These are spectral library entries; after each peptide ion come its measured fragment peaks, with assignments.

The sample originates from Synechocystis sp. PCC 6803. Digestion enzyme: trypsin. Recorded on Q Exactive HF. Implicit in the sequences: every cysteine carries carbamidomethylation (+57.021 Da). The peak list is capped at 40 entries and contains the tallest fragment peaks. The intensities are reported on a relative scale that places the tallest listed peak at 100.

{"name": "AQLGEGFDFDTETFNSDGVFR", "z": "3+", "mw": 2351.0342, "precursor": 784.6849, "Mz": [102.055, 118.099, 120.081, 135.790, 138.430, 149.553, 158.964, 171.113, 175.119, 183.076, 197.273, 200.103, 221.128, 231.097, 235.107, 244.093, 263.102, 288.456, 303.227, 303.249, 313.187, 322.187, 437.137, 478.277, 499.252, 506.191, 562.299, 573.749, 593.302, 653.113, 680.334, 777.352, 794.380, 924.414, 941.450, 1025.468, 1042.492, 1171.535, 1272.575, 1608.022], "int": [10, 8, 100, 7, 8, 7, 32, 7, 25, 17, 7, 96, 15, 8, 12, 7, 11, 10, 67, 32, 8, 28, 8, 66, 12, 9, 8, 8, 27, 7, 43, 9, 74, 10, 48, 8, 39, 9, 10, 8], "ion": ["imm. E", "", "imm. F", "", "", "", "", "internal-LG", "y1", "b2-17", "", "b2", "", "internal-TE", "internal-FD-28", "internal-GEG", "internal-FD", "", "", "", "b3", "y2", "", "y4", "b5", "", "", "", "y5", "", "y6", "y7-17", "y7", "y8-17", "y8", "y9-17", "y9", "y10", "y11", ""]}
Estimated confidence: confident

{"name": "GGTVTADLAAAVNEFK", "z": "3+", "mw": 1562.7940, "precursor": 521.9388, "Mz": [115.087, 120.081, 121.078, 136.076, 143.082, 149.045, 167.056, 168.055, 169.052, 198.088, 201.124, 216.098, 223.064, 225.043, 239.095, 239.161, 241.092, 269.161, 283.048, 288.119, 294.182, 299.062, 301.059, 303.240, 344.977, 346.973, 359.029, 360.030, 361.026, 416.037, 417.034, 423.223, 537.267, 584.269, 636.335, 697.352, 707.371, 768.383, 778.411, 849.445], "int": [5, 7, 15, 4, 5, 10, 57, 12, 17, 9, 4, 11, 18, 5, 10, 4, 9, 12, 4, 5, 14, 86, 100, 24, 9, 18, 4, 5, 18, 9, 28, 5, 19, 16, 24, 11, 26, 5, 29, 12], "ion": ["", "imm. F", "", "", "", "", "", "", "", "b3-18", "", "b3", "", "", "", "", "", "", "", "internal-TAD", "y2", "", "", "", "", "", "", "", "", "", "", "y3", "y4", "b7-18", "y5", "b8-18", "y6", "b9-18", "y7", "y8"]}
Estimated confidence: confident

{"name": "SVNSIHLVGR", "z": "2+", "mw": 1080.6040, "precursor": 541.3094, "Mz": [110.072, 158.964, 159.113, 187.108, 187.764, 202.081, 232.140, 235.716, 291.179, 303.222, 303.244, 331.209, 358.445, 368.911, 370.172, 370.908, 370.954, 408.873, 426.884, 426.972, 428.879, 444.292, 446.887, 447.821, 448.259, 462.897, 464.896, 482.868, 504.851, 509.277, 522.823, 522.867, 523.802, 532.793, 581.352, 627.083, 638.322, 694.431, 781.466, 895.510], "int": [5, 55, 54, 18, 5, 5, 15, 5, 6, 14, 39, 8, 5, 11, 10, 7, 7, 5, 19, 5, 9, 11, 5, 17, 23, 8, 5, 5, 5, 100, 5, 8, 5, 7, 54, 5, 6, 5, 8, 39], "ion": ["imm. H", "", "a2", "b2", "", "internal-NS", "y2", "", "y5(2+)", "", "", "y3", "", "", "b4-18", "", "", "", "", "", "", "y4", "", "", "y8(2+)", "", "", "", "", "", "", "", "", "parent-17(2+)", "y5", "", "b6", "y6", "y7", "y8"]}
Estimated confidence: confident

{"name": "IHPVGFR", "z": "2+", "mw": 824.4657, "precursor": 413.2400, "Mz": [110.072, 131.084, 131.096, 149.107, 166.061, 169.134, 175.119, 178.134, 185.143, 213.138, 223.155, 229.074, 231.161, 234.124, 245.128, 249.172, 251.150, 288.169, 303.241, 318.885, 343.178, 345.099, 347.694, 356.699, 362.182, 363.108, 394.844, 459.216, 477.190, 478.278, 481.235, 557.321, 558.303, 575.248, 575.331, 576.244, 593.261, 611.274, 725.356, 726.358], "int": [23, 15, 20, 25, 44, 4, 6, 5, 36, 14, 15, 3, 4, 24, 4, 34, 41, 5, 3, 8, 5, 6, 4, 6, 4, 7, 4, 3, 8, 3, 4, 4, 6, 14, 100, 11, 3, 11, 16, 17], "ion": ["imm. H", "", "", "", "", "", "y1", "", "", "", "a2", "", "", "", "", "", "b2", "y5(2+)", "", "", "", "", "", "y6(2+)", "y3-17", "", "", "", "", "y4", "", "", "y5-17", "", "y5", "", "", "", "", ""]}
Estimated confidence: probable